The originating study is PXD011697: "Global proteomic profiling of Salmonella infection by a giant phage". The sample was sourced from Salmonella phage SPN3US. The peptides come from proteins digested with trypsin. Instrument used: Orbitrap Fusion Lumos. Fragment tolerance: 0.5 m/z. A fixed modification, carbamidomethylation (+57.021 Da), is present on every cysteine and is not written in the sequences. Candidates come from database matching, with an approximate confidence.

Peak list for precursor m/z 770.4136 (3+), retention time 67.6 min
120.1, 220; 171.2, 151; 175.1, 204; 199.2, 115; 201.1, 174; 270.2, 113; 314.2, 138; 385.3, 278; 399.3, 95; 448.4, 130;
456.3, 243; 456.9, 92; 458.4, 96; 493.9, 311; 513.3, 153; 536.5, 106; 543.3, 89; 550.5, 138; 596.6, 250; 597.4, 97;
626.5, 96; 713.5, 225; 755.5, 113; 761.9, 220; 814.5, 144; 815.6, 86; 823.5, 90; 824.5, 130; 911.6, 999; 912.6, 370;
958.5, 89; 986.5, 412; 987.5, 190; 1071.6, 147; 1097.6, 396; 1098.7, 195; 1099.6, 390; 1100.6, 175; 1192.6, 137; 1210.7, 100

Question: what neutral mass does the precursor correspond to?
Take the m/z, subtract 1.00728, multiply what remains by 3, and you get 2308.219 Da.

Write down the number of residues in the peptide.
It has 21 residues.

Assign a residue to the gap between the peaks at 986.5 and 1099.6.
The spacing comes out at 113.1. That corresponds to leucine or isoleucine (L/I), residue mass 113.1.

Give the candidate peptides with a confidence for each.
TTALRPDCAIIGEPTSLQPIR
Match confidence: secure, 99%

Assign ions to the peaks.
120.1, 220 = unassigned; 171.2, 151 = unassigned; 175.1, 204 = y1; 199.2, 115 = unassigned; 201.1, 174 = unassigned; 270.2, 113 = y2-H2O; 314.2, 138 = unassigned; 385.3, 278 = y3; 399.3, 95 = unassigned; 448.4, 130 = unassigned;
456.3, 243 = y8^2+; 456.9, 92 = unassigned; 458.4, 96 = b8^2+; 493.9, 311 = b9^2+; 513.3, 153 = y4; 536.5, 106 = unassigned; 543.3, 89 = b5; 550.5, 138 = b10^2+; 596.6, 250 = unassigned; 597.4, 97 = unassigned;
626.5, 96 = y5; 713.5, 225 = y6; 755.5, 113 = b7; 761.9, 220 = unassigned; 814.5, 144 = y7; 815.6, 86 = y7 13C; 823.5, 90 = unassigned; 824.5, 130 = unassigned; 911.6, 999 = y8; 912.6, 370 = y8 13C;
958.5, 89 = a9; 986.5, 412 = b9; 987.5, 190 = b9 13C; 1071.6, 147 = unassigned; 1097.6, 396 = y10; 1098.7, 195 = y10 13C; 1099.6, 390 = b10; 1100.6, 175 = b10 13C; 1192.6, 137 = unassigned; 1210.7, 100 = y11

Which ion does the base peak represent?
The peak at m/z 911.6 belongs to y8, i.e. the last 8 residues (PTSLQPIR), charge 1+.

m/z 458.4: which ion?
The ion observed at m/z 458.4 is b8^2+. It represents the first 8 residues (TTALRPDC), charge 2+.